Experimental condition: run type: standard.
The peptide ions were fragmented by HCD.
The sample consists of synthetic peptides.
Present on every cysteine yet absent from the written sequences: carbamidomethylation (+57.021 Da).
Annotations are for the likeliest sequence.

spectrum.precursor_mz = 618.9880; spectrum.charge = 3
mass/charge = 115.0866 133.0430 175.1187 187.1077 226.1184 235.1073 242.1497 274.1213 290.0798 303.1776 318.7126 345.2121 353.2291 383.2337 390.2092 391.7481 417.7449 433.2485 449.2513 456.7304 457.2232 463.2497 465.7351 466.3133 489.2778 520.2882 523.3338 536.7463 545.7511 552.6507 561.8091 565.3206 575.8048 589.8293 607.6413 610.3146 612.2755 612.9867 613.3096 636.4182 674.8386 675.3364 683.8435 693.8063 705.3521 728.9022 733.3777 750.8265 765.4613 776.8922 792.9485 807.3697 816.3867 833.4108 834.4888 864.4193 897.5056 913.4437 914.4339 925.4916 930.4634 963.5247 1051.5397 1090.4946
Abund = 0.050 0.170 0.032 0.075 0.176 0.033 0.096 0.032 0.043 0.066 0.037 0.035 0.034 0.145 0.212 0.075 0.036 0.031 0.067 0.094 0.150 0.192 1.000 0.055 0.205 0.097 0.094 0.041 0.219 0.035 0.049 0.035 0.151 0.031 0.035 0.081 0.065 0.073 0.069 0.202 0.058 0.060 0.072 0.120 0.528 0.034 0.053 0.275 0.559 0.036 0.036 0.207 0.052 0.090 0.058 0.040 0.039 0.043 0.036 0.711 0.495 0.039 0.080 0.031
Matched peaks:
y1+	175.1187
y3+	303.1776
y4+	390.2092
y5+	489.2778
y7+	705.3521
y8+	833.4108
y9+	930.4634
y9++	465.7351
y10+	1090.4946
y10++	545.7511
b3+	353.2291
b4+	466.3133
b5+	523.3338
b6+	636.4182
b6++	318.7126
b7+	765.4613
b7++	383.2337
b8+	925.4916
b8++	463.2497
b10++	575.8048
b12++	683.8435
b13++	733.3777
b14++	776.8922
y8-NH3+	816.3867
y9-NH3+	913.4437
y9-H2O++	456.7304
y9-NH3++	457.2232
y10-H2O++	536.7463
b11-H2O++	610.3146
b12-H2O++	674.8386
parent-H2O+++	612.9867
parent-NH3+++	613.3096
internal VS	187.1077
internal PQ	226.1184
internal EC	290.0798
immonium C(cam)	133.0430
b12-H2O++ 13C	675.3364
Matches:
#1 RPVLGLECPQSEVSGAR (99%)
Theoretical neutral mass: 1853.9418 Da
Precursor mass error: +0.2 ppm
Intensity explained: 78%
Bonds covered: 12 of 16
Order not fixed by the main ion series: R1-V3, S11-E12, G15-A16